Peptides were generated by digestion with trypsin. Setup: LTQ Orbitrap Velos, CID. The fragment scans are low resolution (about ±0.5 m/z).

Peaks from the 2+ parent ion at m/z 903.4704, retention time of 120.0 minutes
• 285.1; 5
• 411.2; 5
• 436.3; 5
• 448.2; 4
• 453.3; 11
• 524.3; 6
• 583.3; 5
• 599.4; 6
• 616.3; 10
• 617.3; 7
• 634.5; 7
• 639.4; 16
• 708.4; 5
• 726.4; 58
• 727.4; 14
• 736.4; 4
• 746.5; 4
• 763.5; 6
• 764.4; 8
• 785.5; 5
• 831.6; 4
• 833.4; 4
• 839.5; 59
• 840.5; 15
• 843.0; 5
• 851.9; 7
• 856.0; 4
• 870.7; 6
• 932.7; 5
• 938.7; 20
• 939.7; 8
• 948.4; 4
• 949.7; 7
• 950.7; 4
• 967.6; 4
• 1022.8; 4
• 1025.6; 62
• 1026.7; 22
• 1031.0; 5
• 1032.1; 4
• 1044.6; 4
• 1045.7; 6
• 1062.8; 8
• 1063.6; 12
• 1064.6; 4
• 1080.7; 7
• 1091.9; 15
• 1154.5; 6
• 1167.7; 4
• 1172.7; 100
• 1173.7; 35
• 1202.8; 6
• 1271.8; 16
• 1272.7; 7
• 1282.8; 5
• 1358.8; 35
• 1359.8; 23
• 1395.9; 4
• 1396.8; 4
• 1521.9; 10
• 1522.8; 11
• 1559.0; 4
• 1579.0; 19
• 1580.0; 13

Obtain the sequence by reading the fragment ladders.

The 2+ precursor at m/z 903.4704 corresponds to a neutral mass of 1804.926 Da.

Start at 19.018 (water plus a proton) and follow the y series from the C-terminus:
y(n) 411.2: +392.2 = a gap (residues unknown)
y(n) 524.3: +113.1 = L/I
y(n) 639.4: +115.1 = D
y(n) 726.4: +87.0 = S
y(n) 839.5: +113.1 = L/I
y(n) 938.7: +99.2 = V
y(n) 1025.6: +86.9 = S
y(n) 1172.7: +147.1 = F
y(n) 1271.8: +99.1 = V
y(n) 1358.8: +87.0 = S
y(n) 1521.9: +163.1 = Y
y(n) 1579.0: +57.1 = G
Taking the last y ion from MH+ leaves 226.9 = a gap that fits A + R, or K/Q + V, or L/I + N (order open)

b ions in order from the N-terminus, measured from a proton (1.007):
b(n) 448.2: +447.2 = a gap (residues unknown)
b(n) 634.5: +186.3 = a gap that fits W, or A + D, or E + G, or S + V (order open)
b(n) 967.6: +333.1 = a gap that fits F + W, or M(+15.99) + W (order open)
b(n) 1080.7: +113.1 = L/I
b(n) 1167.7: +87.0 = S
b(n) 1282.8: +115.1 = D
b(n) 1395.9: +113.1 = L/I
b(n) 1559.0: +163.1 = Y
Last b -> MH+ - H2O (whole peptide): 228.9 = a gap that fits D + N, or K/Q + T (order open)

Sequence with mass gaps: [226.9 Da]GYSVFSVLSDLY[228.9 Da]. Read L as L or I.

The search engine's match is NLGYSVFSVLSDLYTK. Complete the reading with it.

226.9: NL, 227.127 by calculation
228.9: TK, 229.143 by calculation
Whole peptide: calculated 1804.925 Da, measured 1804.926.

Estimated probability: 99%
Peak labels: 411.2: y3, 448.2: b4, 524.3: y4, 616.3: b6-H2O, 634.5: b6, 639.4: y5, 708.4: y6-H2O, 726.4: y6, 727.4: y6 isotope, 763.5: b7-H2O, 764.4: b7-NH3, 839.5: y7, 840.5: y7 isotope, 938.7: y8, 939.7: y8 isotope, 949.7: b9-H2O, 950.7: b9-H2O isotope, 967.6: b9, 1025.6: y9, 1026.7: y9 isotope, 1063.6: b10-NH3, 1064.6: b10-NH3 isotope, 1080.7: b10, 1167.7: b11, 1172.7: y10, 1173.7: y10 isotope, 1271.8: y11, 1272.7: y11 isotope, 1282.8: b12, 1358.8: y12, 1359.8: y12 isotope, 1395.9: b13, 1396.8: b13 isotope, 1521.9: y13, 1522.8: y13 isotope, 1559.0: b14, 1579.0: y14, 1580.0: y14 isotope